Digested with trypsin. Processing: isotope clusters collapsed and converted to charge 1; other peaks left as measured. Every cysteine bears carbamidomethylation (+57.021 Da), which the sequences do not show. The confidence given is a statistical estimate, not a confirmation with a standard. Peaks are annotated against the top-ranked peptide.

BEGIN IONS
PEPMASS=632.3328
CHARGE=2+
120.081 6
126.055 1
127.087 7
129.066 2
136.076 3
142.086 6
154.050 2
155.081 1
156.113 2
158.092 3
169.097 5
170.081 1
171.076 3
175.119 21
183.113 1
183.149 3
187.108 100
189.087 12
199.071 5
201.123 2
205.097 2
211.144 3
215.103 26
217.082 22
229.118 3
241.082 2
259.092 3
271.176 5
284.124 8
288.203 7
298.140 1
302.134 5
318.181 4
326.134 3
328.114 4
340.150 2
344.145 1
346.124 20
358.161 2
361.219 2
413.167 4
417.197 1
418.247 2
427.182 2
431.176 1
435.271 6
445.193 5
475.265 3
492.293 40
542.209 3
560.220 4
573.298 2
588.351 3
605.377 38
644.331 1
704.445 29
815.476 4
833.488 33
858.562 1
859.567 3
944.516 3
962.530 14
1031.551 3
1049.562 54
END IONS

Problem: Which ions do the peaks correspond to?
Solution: 175.119 [y1], 288.203 [y2], 435.271 [y3], 492.293 [y4], 605.377 [y5], 704.445 [y6], 833.488 [y7], 962.530 [y8], 1049.562 [y9], 215.103 [b2], 302.134 [b3], 431.176 [b4], 560.220 [b5], 158.092 [y1-NH3], 271.176 [y2-NH3], 418.247 [y3-NH3], 475.265 [y4-NH3], 588.351 [y5-NH3], 815.476 [y7-H2O], 944.516 [y8-H2O], 1031.551 [y9-H2O], 284.124 [b3-H2O], 413.167 [b4-H2O], 542.209 [b5-H2O], 187.108 [a2], 189.087 [internal SE-CO], 199.071 [internal SE-H2O], 201.123 [internal EV-CO], 205.097 [internal GF], 217.082 [internal SE], 229.118 [internal EV], 241.082 [internal EE-H2O], 259.092 [internal EE], 318.181 [internal LGF], 328.114 [internal SEE-H2O], 340.150 [internal EEV-H2O], 346.124 [internal SEE], 358.161 [internal EEV], 445.193 [internal VSEE], 120.081 [imm F]

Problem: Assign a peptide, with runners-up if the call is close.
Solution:
* DVSEEVLGFLR (confidence 99%)

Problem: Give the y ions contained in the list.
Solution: y1, y2, y3, y4, y5, y6, y7, y8 and y9.

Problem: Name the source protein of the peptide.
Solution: SFRICE_015976 (SFRICE_015976, A0A2H1VS33, Spodoptera frugiperda), residues 1000 to 1010 (other genes whose proteins hold it: 2).

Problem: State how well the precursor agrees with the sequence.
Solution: The error is +0.3 ppm relative to the theoretical m/z of 632.3326.